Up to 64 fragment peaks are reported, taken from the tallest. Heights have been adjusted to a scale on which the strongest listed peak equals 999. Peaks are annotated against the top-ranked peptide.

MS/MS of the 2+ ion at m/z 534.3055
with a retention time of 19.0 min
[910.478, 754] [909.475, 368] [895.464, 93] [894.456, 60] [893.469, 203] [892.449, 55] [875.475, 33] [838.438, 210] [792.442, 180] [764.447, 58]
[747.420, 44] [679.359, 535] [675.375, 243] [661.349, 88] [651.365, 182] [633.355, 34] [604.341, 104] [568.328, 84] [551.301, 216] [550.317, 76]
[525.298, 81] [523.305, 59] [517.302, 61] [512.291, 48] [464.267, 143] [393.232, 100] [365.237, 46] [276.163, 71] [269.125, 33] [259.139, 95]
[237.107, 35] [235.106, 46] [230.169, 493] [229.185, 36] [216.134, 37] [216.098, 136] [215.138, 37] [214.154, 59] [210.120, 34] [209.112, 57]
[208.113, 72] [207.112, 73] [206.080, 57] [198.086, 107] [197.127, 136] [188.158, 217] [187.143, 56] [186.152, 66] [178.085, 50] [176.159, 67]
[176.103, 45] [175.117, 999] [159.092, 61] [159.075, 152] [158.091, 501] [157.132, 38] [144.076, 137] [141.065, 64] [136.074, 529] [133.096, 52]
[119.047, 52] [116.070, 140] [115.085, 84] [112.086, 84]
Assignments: 175.12 y1, 276.16 y2, 517.30 y4, 604.34 y5, 675.38 y6, 393.23 b1, 464.27 b2, 551.30 b3, 679.36 b4, 792.44 b5, 158.09 y1-17, 259.14 y2-17, 661.35 b4-18, 875.48 b6-18, 365.24 a1, 523.31 a3, 651.37 a4, 764.45 a5, 525.30 precursor-18(2+), 141.07 AS-18 internal, 159.08 AS internal, 187.14 IT-28 internal, 197.13 IT-18 internal, 198.09 SQ-18 internal, 215.14 IT internal, 216.10 SQ internal, 112.09 imm. R-17, 136.07 imm. Y, 230.17 tag ion
Interpretation: [+229.1629]-YASQITR
Probability: 0.99
Calculated mass: 1066.5974 Da
Mass error: -0.9 ppm
Share of listed intensity explained: 61%
Bond coverage: 6 of 6
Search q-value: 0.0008
Protein: aspartate--tRNA ligase (HaLaN_06296, A0A699YV59)
Residues: 113-119
Neutral mass: 1066.596 Da
Order taken from the database: none

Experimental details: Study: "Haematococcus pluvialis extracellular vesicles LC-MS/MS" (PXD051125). Recorded for this sample: organism: Haematococcus pluvialis; material: extracellular vesicles from culture medium; treatment: high light (350 µmol/m2/s) and sodium acetate (45 mM) stress; extract: exosome protein extraction kit, tryptic peptides; method: TMT labelling, HPLC fractionation, LC-MS/MS. Digested with trypsin.